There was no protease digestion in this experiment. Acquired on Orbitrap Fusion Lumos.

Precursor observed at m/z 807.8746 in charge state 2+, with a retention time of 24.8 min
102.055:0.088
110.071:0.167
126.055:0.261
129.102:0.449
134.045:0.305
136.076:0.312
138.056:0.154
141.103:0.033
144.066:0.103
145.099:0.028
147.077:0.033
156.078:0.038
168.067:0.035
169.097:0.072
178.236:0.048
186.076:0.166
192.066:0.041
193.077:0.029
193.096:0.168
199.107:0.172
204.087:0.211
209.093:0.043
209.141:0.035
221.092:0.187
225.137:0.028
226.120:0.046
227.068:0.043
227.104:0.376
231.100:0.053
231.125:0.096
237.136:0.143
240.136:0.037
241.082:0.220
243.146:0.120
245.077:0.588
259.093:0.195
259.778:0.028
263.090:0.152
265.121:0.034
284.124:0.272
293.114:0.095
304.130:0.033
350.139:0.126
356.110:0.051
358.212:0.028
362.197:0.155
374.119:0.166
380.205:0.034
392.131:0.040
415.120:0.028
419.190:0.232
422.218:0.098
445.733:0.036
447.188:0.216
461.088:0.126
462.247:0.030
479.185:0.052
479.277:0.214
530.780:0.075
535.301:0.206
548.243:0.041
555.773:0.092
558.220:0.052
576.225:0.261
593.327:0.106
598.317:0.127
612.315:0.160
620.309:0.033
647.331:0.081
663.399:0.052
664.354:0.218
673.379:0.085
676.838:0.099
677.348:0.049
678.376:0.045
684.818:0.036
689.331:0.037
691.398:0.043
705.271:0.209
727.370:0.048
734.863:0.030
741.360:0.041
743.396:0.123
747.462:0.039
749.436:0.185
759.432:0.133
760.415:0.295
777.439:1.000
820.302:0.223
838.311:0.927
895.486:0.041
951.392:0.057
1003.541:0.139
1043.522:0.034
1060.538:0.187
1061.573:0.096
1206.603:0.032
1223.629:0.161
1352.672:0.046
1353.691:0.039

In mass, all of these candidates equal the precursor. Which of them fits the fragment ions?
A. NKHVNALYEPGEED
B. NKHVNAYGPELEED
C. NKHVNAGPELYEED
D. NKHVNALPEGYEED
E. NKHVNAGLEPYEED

D, sequence NKHVNALPEGYEED. Matching b and y ions: 15 for A, 14 for B, 15 for C, 18 for D and 15 for E.

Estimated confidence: very high
Annotation:
134.05  y1
263.09  y2
392.13  y3
838.31  y7
951.39  y8
243.15  b2
380.21  b3
479.28  b4
664.35  b6
777.44  b7
1003.54  b9
1060.54  b10
530.78  b10++
1223.63  b11
612.32  b11++
1352.67  b12
676.84  b12++
741.36  b13++
245.08  y2-H2O
374.12  y3-H2O
820.30  y7-H2O
225.14  b2-H2O
226.12  b2-NH3
362.20  b3-H2O
462.25  b4-NH3
647.33  b6-NH3
759.43  b7-H2O
760.42  b7-NH3
1043.52  b10-NH3
1206.60  b11-NH3
193.10  int GY-CO
199.11  int PE-CO
209.09  int PE-H2O
209.14  int HV-CO
221.09  int GY
227.10  int PE
231.10  int EE-CO
237.14  int HV
241.08  int EE-H2O
259.09  int EE
265.12  int YE-CO
284.12  int PEG
293.11  int YE
350.14  int EGY
422.22  int HVNA
447.19  int PEGY
705.27  int PEGYEE
102.06  imm E
110.07  imm H
136.08  imm Y